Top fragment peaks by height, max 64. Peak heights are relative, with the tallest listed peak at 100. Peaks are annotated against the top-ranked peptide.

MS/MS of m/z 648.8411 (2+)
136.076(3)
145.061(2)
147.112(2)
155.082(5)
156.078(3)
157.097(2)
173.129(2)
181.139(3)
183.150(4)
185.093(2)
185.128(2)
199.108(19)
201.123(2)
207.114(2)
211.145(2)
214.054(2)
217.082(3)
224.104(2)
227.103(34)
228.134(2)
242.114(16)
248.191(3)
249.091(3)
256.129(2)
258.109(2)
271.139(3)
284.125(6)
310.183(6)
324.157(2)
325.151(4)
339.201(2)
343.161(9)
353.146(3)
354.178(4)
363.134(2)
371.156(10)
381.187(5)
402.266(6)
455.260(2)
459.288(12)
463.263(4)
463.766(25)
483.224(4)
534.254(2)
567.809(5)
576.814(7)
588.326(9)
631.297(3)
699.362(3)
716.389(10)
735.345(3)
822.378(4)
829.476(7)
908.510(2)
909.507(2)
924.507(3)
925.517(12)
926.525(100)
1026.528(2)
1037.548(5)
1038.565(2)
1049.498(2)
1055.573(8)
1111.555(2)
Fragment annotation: 145.06 (b2+), 155.08 (internal-GP), 183.15 (internal-PL-CO), 199.11 (internal-PE-CO), 211.15 (internal-PL), 224.10 (b3-H2O+), 227.10 (internal-PE), 242.11 (b3+), 248.19 (y2+), 258.11 (internal-QE), 284.13 (internal-GPE), 324.16 (internal-PEP), 339.20 (internal-PLQ), 343.16 (a4+), 353.15 (b4-H2O+), 371.16 (b4+), 402.27 (y4+), 459.29 (y5+), 463.77 (y9++), 567.81 (y11-H2O++), 576.81 (y11++), 588.33 (y6+), 699.36 (y7-NH3+), 716.39 (y7+), 829.48 (y8+), 908.51 (y9-H2O+), 909.51 (y9-NH3+), 926.53 (y9+), 1049.50 (b11+), 1055.57 (y10+)
What it could be:
#1 SGPEPLQEGPGPK(+4.03), 0.99
PTMs: a SILAC label on K13 | Elemental formula: C56H85[2H]4N15O20 | Precursor error: +1.3 ppm | Share of listed intensity explained: 75% | Bonds covered: 9 of 12 | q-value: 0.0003 | Source protein: Coronin-7 (CORO7, P57737) | Residues whose order the peaks leave open: S1-G2, P10-G11, P12-K13

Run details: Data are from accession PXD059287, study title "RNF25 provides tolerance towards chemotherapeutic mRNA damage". Species of origin: Homo sapiens. The sample: strain: HAP1; material: cells; dose: 5 µM; time: 4 hours; extract: diGly (ubiquitin remnant) peptide enrichment. Protein cleavage by trypsin. Mass spectrometer Q Exactive Plus, fragmentation HCD.